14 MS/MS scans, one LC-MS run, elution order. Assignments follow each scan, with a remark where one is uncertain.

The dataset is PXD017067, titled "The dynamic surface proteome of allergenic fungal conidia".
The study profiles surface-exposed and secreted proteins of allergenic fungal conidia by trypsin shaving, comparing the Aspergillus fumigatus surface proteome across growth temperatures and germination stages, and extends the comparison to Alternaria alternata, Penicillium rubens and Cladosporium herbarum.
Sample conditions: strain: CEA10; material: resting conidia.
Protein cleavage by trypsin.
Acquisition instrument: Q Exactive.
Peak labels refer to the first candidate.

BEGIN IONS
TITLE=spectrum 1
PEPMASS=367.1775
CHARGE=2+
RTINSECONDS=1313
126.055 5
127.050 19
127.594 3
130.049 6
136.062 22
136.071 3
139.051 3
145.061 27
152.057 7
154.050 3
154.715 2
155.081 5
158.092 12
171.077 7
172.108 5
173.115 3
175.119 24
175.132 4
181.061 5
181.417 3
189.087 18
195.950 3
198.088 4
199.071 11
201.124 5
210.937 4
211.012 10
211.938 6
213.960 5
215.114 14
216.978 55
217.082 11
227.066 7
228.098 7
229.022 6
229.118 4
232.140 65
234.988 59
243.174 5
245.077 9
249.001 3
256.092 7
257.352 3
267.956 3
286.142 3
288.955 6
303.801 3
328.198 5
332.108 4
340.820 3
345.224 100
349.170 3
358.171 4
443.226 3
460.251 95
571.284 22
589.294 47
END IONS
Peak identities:
* 175.119 = y(1)
* 232.140 = y(2)
* 345.224 = y(3)
* 460.251 = y(4)
* 589.294 = y(5)
* 145.061 = b(2)
* 158.092 = y(1)-NH3
* 215.114 = y(2)-NH3
* 328.198 = y(3)-NH3
* 443.226 = y(4)-NH3
* 571.284 = y(5)-H2O
* 286.142 = y(5)-H2O²⁺
* 127.050 = b(2)-H2O
* 256.092 = b(3)-H2O
* 358.171 = p-H2O²⁺
* 189.087 = int(SE-CO)
* 199.071 = int(SE-H2O)
* 201.124 = int(DL-CO)
* 217.082 = int(SE)
* 227.066 = int(ED-H2O)
* 229.118 = int(DL)
* 245.077 = int(ED)
* 332.108 = int(SED)
Putative peptide: GSEDLGR
Posterior probability: 99%
Elemental formula: C28H48N10O13
Calculated mass: 732.3402 Da
Matched intensity: 65%
From protein: Dipeptidyl-peptidase 5 (AFUA_2G09030, P0C959)
Location: 356-362

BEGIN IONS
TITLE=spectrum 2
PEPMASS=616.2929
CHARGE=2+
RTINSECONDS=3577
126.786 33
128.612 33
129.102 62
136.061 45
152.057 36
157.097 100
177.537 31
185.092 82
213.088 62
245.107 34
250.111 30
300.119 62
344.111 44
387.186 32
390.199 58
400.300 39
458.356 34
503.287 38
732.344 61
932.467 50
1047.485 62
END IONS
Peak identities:
* 503.287 = y(4)
* 732.344 = y(6)
* 932.467 = y(8)
* 1047.485 = y(9)
* 185.092 = b(2)
* 300.119 = b(3)
* 129.102 = y(1)-H2O
* 387.186 = y(3)-NH3
* 157.097 = a(2)
* 213.088 = int(PD)
Putative peptide: SPDSLDNVQEK
Posterior probability: 85%
Could also be: none of these, 15%
Elemental formula: C50H82N14O22
Calculated mass: 1230.5728 Da
Matched intensity: 59%

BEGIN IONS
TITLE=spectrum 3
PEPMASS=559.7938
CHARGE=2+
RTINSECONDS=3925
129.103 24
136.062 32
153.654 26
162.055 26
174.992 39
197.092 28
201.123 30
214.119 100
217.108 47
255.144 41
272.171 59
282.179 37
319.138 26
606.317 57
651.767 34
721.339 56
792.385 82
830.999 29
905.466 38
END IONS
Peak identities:
* 606.317 = y(6)
* 721.339 = y(7)
* 792.385 = y(8)
* 905.466 = y(9)
* 214.119 = b(2)
* 197.092 = b(2)-NH3
* 201.123 = int(VT)
Putative peptide: VNLADGSSVTR
Posterior probability: 90%
Elemental formula: C45H79N15O18
Calculated mass: 1117.5728 Da
Matched intensity: 48%
From protein: Thioredoxin reductase, putative (AFUA_5G03540, Q4WEM5)
Location: 260-270

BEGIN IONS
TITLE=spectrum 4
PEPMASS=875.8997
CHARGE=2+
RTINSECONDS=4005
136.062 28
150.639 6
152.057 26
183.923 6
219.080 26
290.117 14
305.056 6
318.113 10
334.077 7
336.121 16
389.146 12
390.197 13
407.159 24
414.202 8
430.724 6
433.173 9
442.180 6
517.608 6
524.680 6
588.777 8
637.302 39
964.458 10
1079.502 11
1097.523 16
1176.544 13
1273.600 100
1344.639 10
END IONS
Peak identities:
* 964.458 = y(9)
* 1079.502 = y(10)
* 1176.544 = y(11)
* 588.777 = y(11)²⁺
* 1273.600 = y(12)
* 637.302 = y(12)²⁺
* 1344.639 = y(13)
* 336.121 = b(3)
* 407.159 = b(4)
* 318.113 = b(3)-H2O
* 389.146 = b(4)-H2O
* 219.080 = int(M(ox)A)
* 290.117 = int(M(ox)AA)
Putative peptide: STM(ox)AAPPDNLRTSTDGT
Posterior probability: 90%
Elemental formula: C69H115N21O30S
Calculated mass: 1749.7839 Da
Matched intensity: 66%
From protein: chitinase (AFUA_3G07160, A4D9F7)
Location: 287-303

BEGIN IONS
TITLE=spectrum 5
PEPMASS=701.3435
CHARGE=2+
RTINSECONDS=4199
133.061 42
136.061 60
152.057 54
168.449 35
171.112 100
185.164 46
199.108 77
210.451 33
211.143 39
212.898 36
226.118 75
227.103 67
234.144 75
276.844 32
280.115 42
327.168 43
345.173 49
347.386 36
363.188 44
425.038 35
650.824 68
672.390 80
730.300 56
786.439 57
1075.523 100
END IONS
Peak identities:
* 234.144 = y(2)
* 363.188 = y(3)
* 672.390 = y(6)
* 786.439 = y(7)
* 1075.523 = y(10)
* 650.824 = y(12)²⁺
* 199.108 = b(2)
* 327.168 = b(3)
* 730.300 = b(7)
* 345.173 = y(3)-H2O
* 171.112 = a(2)
* 211.143 = int(PL)
* 226.118 = int(PQ)
Putative peptide: TPQSSDNPLVESK
Posterior probability: 99%
Elemental formula: C58H96N16O24
Calculated mass: 1400.6783 Da
Matched intensity: 62%
From protein: Isocyanide synthase xanB (xanB, Q4WED9)
Location: 96-108

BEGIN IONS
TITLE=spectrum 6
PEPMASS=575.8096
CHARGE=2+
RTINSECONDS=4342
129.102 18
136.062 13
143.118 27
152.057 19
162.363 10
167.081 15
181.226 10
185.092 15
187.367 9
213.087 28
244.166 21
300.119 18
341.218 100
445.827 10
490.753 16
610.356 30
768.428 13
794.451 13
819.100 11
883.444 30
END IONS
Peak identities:
* 244.166 = y(2)
* 341.218 = y(3)
* 610.356 = y(6)
* 768.428 = y(8)
* 883.444 = y(9)
* 490.753 = y(10)²⁺
* 129.102 = y(1)-H2O
* 143.118 = a(2)
* 185.092 = int(PD-CO)
* 213.087 = int(PD)
* 300.119 = int(PDS)
Putative peptide: GLPDSAPATPPK
Posterior probability: 99%
Elemental formula: C51H83N13O17
Calculated mass: 1149.6030 Da
Matched intensity: 74%
From protein: Probable beta-glucosidase L (bglL, Q4WGT3)
Location: 661-672

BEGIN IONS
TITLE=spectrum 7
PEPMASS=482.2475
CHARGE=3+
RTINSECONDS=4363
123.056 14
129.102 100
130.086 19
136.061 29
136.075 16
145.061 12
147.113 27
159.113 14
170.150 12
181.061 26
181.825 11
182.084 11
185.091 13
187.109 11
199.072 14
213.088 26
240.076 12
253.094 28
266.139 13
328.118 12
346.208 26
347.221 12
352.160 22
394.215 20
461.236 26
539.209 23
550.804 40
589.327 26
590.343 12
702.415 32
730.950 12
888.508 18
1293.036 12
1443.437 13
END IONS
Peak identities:
* 147.113 = y(1)
* 346.208 = y(3)
* 461.236 = y(4)
* 589.327 = y(5)
* 702.415 = y(6)
* 888.508 = y(8)
* 550.804 = y(10)²⁺
* 129.102 = y(1)-H2O
* 130.086 = y(1)-NH3
* 328.118 = b(3)-NH3
* 539.209 = b(5)-H2O
Putative peptide: QDTPDSVIKDAQK
Posterior probability: 99%
Elemental formula: C60H101N17O24
Calculated mass: 1443.7205 Da
Matched intensity: 49%
From protein: Uncharacterized protein (AFUA_1G07500, Q4WJ24)
Location: 26-38

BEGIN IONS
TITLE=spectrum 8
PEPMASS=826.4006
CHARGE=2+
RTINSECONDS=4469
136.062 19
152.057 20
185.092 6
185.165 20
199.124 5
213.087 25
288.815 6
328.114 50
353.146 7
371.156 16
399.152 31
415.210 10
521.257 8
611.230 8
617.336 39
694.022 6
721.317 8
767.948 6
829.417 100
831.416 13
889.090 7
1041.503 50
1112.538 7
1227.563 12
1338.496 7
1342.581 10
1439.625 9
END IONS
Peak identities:
* 617.336 = y(6)
* 829.417 = y(8)
* 415.210 = y(8)²⁺
* 1041.503 = y(10)
* 521.257 = y(10)²⁺
* 1112.538 = y(11)
* 1227.563 = y(12)
* 1342.581 = y(13)
* 1439.625 = y(14)
* 185.165 = a(2)
* 185.092 = int(PD-CO)
* 213.087 = int(PD)
* 328.114 = int(PDD)
* 399.152 = int(PDDA)
* 611.230 = int(PDDAPD)
Putative peptide: VIPDDAPDPN(deam)GSAVQR
Posterior probability: 90%
Elemental formula: C69H110N20O27
Calculated mass: 1650.7849 Da
Matched intensity: 76%
From protein: adenosine deaminase (AFUA_3G15090, Q4WZ26)
Location: 20-35

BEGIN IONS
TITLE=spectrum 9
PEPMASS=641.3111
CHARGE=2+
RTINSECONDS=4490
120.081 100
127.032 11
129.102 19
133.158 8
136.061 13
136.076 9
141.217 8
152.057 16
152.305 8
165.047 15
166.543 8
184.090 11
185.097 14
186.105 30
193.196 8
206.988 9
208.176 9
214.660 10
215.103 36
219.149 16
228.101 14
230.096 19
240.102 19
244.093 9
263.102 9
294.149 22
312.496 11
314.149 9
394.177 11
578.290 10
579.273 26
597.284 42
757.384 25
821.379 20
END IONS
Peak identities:
* 294.149 = y(2)
* 578.290 = y(5)
* 821.379 = y(7)
* 215.103 = b(2)
* 129.102 = y(1)-H2O
* 757.384 = y(7)-CH4SO
* 120.081 = immonium F
Putative peptide: VDFVDQGQVM(ox)K
Posterior probability: 75%
Could also be: none of these, 25%

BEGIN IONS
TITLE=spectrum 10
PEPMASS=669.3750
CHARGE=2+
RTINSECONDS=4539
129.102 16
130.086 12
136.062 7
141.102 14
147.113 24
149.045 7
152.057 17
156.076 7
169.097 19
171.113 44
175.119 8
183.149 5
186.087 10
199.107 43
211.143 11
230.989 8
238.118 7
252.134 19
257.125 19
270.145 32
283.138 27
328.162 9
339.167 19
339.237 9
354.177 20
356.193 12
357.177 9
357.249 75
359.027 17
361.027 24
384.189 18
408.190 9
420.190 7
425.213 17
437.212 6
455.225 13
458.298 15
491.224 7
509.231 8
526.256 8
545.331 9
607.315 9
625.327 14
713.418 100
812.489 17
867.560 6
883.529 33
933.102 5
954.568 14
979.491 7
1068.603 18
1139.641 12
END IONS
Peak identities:
* 270.145 = y(3)
* 384.189 = y(5)
* 455.225 = y(6)
* 171.113 = b(2)
* 883.529 = b(8)
* 954.568 = b(9)
* 1068.603 = b(11)
* 252.134 = y(3)-H2O
Putative peptide: GIQEKTILAGGPPG
Posterior probability: 70%
Could also be: none of these, 30%

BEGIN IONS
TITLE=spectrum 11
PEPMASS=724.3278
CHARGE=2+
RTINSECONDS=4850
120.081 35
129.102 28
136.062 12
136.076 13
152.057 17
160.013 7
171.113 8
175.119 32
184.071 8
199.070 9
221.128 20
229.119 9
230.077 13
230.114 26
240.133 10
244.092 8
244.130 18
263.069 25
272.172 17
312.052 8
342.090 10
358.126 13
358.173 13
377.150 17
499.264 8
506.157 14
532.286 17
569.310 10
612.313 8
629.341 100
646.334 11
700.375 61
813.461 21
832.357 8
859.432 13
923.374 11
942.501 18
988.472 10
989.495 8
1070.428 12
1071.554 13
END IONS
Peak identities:
* 175.119 = y(1)
* 272.172 = y(2)
* 532.286 = y(4)
* 629.341 = y(5)
* 700.375 = y(6)
* 813.461 = y(7)
* 942.501 = y(8)
* 1071.554 = y(9)
* 263.069 = b(2)
* 506.157 = b(4)
* 612.313 = y(5)-NH3
* 199.070 = b(2)-CH4SO
* 230.077 = int(DN)
* 244.092 = int(NE)
* 136.076 = immonium Y
Putative peptide: M(ox)DNEEIAPPYPR
Posterior probability: 99%
Elemental formula: C62H94N16O22S
Calculated mass: 1446.6449 Da
Matched intensity: 51%
From protein: Probable dipeptidyl peptidase 4 (dpp4, Q4WPH9)
Location: 231-242

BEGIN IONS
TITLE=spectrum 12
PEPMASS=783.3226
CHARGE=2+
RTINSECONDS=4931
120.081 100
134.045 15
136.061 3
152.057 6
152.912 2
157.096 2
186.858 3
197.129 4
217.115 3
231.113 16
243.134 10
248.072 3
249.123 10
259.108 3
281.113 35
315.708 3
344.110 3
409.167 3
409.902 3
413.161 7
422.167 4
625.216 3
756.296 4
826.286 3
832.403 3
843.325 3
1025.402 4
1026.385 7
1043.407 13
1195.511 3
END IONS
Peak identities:
* 134.045 = y(1)
* 281.113 = y(2)
* 756.296 = b(9)
* 843.325 = b(10)
* 1043.407 = b(12)
* 625.216 = b(8)-NH3
* 826.286 = b(10)-NH3
* 1025.402 = b(12)-H2O
* 1026.385 = b(12)-NH3
* 243.134 = int(EI)
* 120.081 = immonium F
Putative peptide: GPSGNDGGNSAEIEFD
Posterior probability: 90%
Elemental formula: C63H92N18O29
Calculated mass: 1564.6278 Da
Matched intensity: 70%
From protein: GPI anchored protein, putative (AFUA_4G09600, Q4WPK6)

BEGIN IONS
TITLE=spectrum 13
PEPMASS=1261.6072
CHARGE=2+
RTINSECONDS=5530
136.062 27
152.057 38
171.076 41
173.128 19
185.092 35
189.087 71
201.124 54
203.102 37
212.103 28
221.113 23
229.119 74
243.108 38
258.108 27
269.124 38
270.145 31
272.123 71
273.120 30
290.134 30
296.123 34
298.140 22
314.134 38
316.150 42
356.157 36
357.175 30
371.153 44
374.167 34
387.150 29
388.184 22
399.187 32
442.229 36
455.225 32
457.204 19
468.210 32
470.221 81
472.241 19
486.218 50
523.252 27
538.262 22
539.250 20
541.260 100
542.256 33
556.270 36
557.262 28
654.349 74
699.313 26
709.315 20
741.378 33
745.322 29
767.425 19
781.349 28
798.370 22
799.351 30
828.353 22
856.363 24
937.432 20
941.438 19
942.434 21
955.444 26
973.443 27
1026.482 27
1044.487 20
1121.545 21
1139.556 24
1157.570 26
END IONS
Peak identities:
* 221.113 = y(2)
* 229.119 = b(2)
* 316.150 = b(3)
* 973.443 = b(10)
* 1044.487 = b(11)
* 1157.570 = b(12)
* 203.102 = y(2)-H2O
* 290.134 = y(3)-H2O
* 298.140 = b(3)-H2O
* 399.187 = b(4)-H2O
* 486.218 = b(5)-H2O
* 799.351 = b(8)-H2O
* 856.363 = b(9)-H2O
* 955.444 = b(10)-H2O
* 1026.482 = b(11)-H2O
* 1139.556 = b(12)-H2O
* 201.124 = a(2)
* 272.123 = int(SPS)
* 273.120 = int(SGQ)
* 296.123 = int(PSE-H2O)
* 314.134 = int(PSE)
* 357.175 = int(IEN)
* 374.167 = int(QTSG)
* 470.221 = int(PSEGV)
* 541.260 = int(PSEGVA)
Putative peptide: VESTSPSEGVAIIENQTSGQTVSTT
Posterior probability: 90%
Elemental formula: C103H172N28O45
Calculated mass: 2521.2031 Da
Matched intensity: 45%
From protein: Aspergillopepsin, putaitve (AFUA_7G01200, Q4WAG2)
Location: 168-192

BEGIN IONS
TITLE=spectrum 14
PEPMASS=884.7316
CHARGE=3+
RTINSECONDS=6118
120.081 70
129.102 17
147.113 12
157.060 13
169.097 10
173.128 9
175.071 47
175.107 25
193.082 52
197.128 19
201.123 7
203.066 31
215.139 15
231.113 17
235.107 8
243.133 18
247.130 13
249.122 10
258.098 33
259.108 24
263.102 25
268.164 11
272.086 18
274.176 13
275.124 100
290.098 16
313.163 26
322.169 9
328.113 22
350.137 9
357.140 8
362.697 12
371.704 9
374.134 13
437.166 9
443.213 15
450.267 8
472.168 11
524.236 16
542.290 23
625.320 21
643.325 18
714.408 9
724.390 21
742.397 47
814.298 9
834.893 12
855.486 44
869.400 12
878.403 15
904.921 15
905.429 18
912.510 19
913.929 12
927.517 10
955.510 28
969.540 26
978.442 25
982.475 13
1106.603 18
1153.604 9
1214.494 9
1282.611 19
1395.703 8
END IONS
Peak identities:
* 193.082 = y(2)
* 275.124 = b(2)
* 443.213 = b(4)
* 542.290 = b(5)
* 643.325 = b(6)
* 322.169 = b(6)²⁺
* 742.397 = b(7)
* 371.704 = b(7)²⁺
* 855.486 = b(8)
* 912.510 = b(9)
* 969.540 = b(10)
* 1153.604 = b(12)
* 834.893 = b(18)²⁺
* 878.403 = b(19)²⁺
* 913.929 = b(20)²⁺
* 978.442 = b(21)²⁺
* 175.071 = y(2)-H2O
* 290.098 = y(3)-H2O
* 437.166 = y(4)-H2O
* 625.320 = b(6)-H2O
* 313.163 = b(6)-H2O²⁺
* 724.390 = b(7)-H2O
* 362.697 = b(7)-H2O²⁺
* 869.400 = b(19)-H2O²⁺
* 904.921 = b(20)-H2O²⁺
* 905.429 = b(20)-NH3²⁺
* 247.130 = a(2)
* 714.408 = a(7)
* 169.097 = int(PA)
* 173.128 = int(VT-CO)
* 201.123 = int(VT)
* 203.066 = int(DS)
* 215.139 = int(EI-CO)
* 235.107 = int(FD-CO)
* 243.133 = int(EI)
* 263.102 = int(FD)
* 268.164 = int(PAV)
* 350.137 = int(FDS)
* 357.140 = int(PSGD)
* 472.168 = int(PSGDD)
* 120.081 = immonium F
Putative peptide: HHPAVTVIGGPSGDDGGNSAEIEFDSS
Posterior probability: 99%
Elemental formula: C111H166N32O44
Calculated mass: 2651.1736 Da
Matched intensity: 70%
From protein: GPI anchored protein, putative (AFUA_4G09600, Q4WPK6)
Location: 91-117